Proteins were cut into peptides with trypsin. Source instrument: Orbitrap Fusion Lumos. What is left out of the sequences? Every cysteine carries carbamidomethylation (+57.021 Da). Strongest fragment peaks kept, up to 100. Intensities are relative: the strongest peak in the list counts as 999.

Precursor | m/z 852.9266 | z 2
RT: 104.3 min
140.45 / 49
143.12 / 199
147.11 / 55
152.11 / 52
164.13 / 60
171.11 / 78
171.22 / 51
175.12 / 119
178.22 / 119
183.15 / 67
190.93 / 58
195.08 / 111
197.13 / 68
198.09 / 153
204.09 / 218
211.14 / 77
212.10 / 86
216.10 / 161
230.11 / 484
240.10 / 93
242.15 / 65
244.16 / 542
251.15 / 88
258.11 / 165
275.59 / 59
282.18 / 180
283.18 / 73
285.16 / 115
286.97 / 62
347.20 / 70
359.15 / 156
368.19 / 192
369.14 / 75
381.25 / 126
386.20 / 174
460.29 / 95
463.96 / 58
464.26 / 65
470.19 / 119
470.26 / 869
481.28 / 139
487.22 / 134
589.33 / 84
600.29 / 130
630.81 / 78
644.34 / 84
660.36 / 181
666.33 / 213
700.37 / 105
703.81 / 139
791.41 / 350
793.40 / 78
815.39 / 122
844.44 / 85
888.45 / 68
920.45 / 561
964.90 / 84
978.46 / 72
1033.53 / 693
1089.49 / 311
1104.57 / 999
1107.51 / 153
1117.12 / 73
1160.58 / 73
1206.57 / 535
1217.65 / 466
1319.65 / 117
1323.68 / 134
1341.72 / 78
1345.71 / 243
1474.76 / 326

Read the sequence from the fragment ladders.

The precursor m/z of 852.9266 at charge 2+ translates to a neutral mass of 1703.839 Da.

y ladder as read from the C-terminus, with water plus a proton (19.018) as the base:
y1 147.11: +128.09 = K
y2 244.16: +97.05 = P
y4 470.26: +226.10 = maybe E + P; order not shown
y6 700.37: +230.11 = maybe E + T, or M + V; order not shown
y7 815.39: +115.02 = D
y8 978.46: +163.07 = Y
y9 1107.51: +129.05 = tentatively E
y10 1206.57: +99.06 = V
y11 1319.65: +113.08 = L/I
Step from the final y ion to the whole peptide (MH+): 385.20 = a gap that this step does not resolve

b series, read from the N-terminus, starting from a proton (1.007):
b2 171.11: +170.10 = maybe A + V, or G + L/I; order not shown
b3 285.16: +114.05 = N
b4 386.20: +101.04 = T

The steps fix {170.10}NTLV{129.05}YD{230.11}{226.10}PK, where a mass stands for residues that they leave open. L is written for L/I.

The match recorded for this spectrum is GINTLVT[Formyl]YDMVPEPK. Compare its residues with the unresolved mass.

The gap of 170.10 is GI, calculated 170.106.
The gap of 129.05 is T[Formyl], calculated 129.043.
The gap of 230.11 is MV, calculated 230.109.
The gap of 226.10 is PE, calculated 226.095.
Peptide mass: 1703.844 Da (calculated).

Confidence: 0.90
Peak annotations:
y1: 147.11
y2: 244.16
y4: 470.26
y6: 700.37
y7: 815.39
y8: 978.46
y9: 1107.51
y10: 1206.57
y11: 1319.65
b2: 171.11
b3: 285.16
b4: 386.20
y9-H2O: 1089.49
b4-H2O: 368.19
b5-H2O: 481.28
a2: 143.12
Looks chimeric with: TQEQLALEMAELTAR, charge 2, m/z 852.44; its peaks: y1 175.12, b2 230.11, y3 347.20, b3 359.15, y4 460.29, b4 487.22, y5 589.33, b5 600.29, y7 791.41, y8 920.45, y9 1033.53, y10 1104.57, y11 1217.65, y12 1345.71, y13 1474.76